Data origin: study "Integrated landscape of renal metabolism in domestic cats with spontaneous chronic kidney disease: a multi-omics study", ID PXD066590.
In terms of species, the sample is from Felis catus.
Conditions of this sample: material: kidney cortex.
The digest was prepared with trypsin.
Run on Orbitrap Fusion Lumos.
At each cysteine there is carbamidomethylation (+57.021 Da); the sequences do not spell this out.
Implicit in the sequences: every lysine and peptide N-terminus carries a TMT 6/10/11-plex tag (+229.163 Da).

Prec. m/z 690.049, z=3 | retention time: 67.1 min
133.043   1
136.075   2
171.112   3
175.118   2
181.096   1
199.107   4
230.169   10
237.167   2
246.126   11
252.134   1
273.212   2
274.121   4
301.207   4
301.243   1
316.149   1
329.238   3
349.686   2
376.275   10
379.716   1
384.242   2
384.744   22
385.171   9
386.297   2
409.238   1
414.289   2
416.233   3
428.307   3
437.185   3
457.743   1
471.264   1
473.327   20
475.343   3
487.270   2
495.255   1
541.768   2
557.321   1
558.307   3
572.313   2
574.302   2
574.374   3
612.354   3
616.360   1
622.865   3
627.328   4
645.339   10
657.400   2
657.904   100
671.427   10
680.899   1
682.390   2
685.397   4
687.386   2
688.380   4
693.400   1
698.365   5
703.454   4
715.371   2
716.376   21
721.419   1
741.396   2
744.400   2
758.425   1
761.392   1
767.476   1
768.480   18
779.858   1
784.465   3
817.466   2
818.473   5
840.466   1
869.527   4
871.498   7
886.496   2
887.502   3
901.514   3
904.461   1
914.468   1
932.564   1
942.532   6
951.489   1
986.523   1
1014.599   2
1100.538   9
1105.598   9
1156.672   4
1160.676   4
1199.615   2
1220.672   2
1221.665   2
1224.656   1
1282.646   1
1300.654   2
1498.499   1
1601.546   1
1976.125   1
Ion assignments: y1 (376.275); y2 (473.327); y2²⁺ (237.167); y3 (574.374); y4 (671.427); y5 (768.480); y5²⁺ (384.744); y6 (869.527); b1 (301.207); b2 (416.233); b3 (487.270); b4 (558.307); b5 (645.339); b6 (716.376); b8 (914.468); b10 (1100.538); b11 (1199.615); b12 (1300.654); b5-H2O (627.328); b6-H2O (698.365); b12-H2O (1282.646); a1 (273.212); a6 (688.380); int(DVT) (316.149); int(PTAD) (385.171); whole tag (230.169)
What it could be:
1. ADAASAPTADVTPPTPK (0.99)
Modifications: only the fixed ones
Formula: C85[13C]8H152N20[15N]2O30
Calculated mass: 2067.1254 Da
Matched intensity: 41%
Backbone bonds with an ion: 14 of 16
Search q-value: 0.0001
Protein: PDZ GRASP-type domain-containing protein (GORASP2, A0ABI7YVC2)
Location: 405-421
Protein's organism: Felis catus